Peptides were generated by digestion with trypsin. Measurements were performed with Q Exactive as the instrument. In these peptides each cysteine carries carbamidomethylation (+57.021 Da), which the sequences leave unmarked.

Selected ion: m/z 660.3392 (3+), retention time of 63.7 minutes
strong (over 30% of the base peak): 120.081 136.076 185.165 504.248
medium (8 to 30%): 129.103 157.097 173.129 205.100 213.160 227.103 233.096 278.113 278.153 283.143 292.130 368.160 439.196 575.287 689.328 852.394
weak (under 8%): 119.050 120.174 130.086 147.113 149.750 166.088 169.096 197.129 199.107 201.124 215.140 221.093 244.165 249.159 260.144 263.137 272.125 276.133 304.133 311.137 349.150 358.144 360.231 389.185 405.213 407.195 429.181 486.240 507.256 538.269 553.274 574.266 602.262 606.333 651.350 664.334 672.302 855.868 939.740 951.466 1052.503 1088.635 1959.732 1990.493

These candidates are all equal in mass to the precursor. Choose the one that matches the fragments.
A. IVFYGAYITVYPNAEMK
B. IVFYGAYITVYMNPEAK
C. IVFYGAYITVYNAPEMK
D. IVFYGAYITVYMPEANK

Chosen: C (IVFYGAYITVYNAPEMK). b and y ions that find a matching peak: 10 for A, 8 for B, 12 for C and 8 for D.

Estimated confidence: confident
Fragment matches: {"147.113": "y1", "278.153": "y2", "407.195": "y3", "504.248": "y4", "575.287": "y5", "689.328": "y6", "852.394": "y7", "951.466": "y8", "1052.503": "y9", "213.160": "b2", "360.231": "b3", "651.350": "b6", "129.103": "y1-H2O", "130.086": "y1-NH3", "260.144": "y2-H2O", "389.185": "y3-H2O", "486.240": "y4-H2O", "672.302": "y6-NH3", "185.165": "a2", "169.096": "internal-AP", "173.129": "internal-TV-CO", "197.129": "internal-IT-H2O", "199.107": "internal-PE-CO", "201.124": "internal-TV", "215.140": "internal-IT", "221.093": "internal-YG", "227.103": "internal-PE", "263.137": "internal-VY", "278.113": "internal-YN", "283.143": "internal-FY-CO", "292.130": "internal-YGA", "311.137": "internal-FY", "349.150": "internal-YNA", "358.144": "internal-PEM", "368.160": "internal-FYG", "405.213": "internal-GAYI", "429.181": "internal-APEM", "439.196": "internal-FYGA", "120.081": "F immonium", "136.076": "Y immonium"}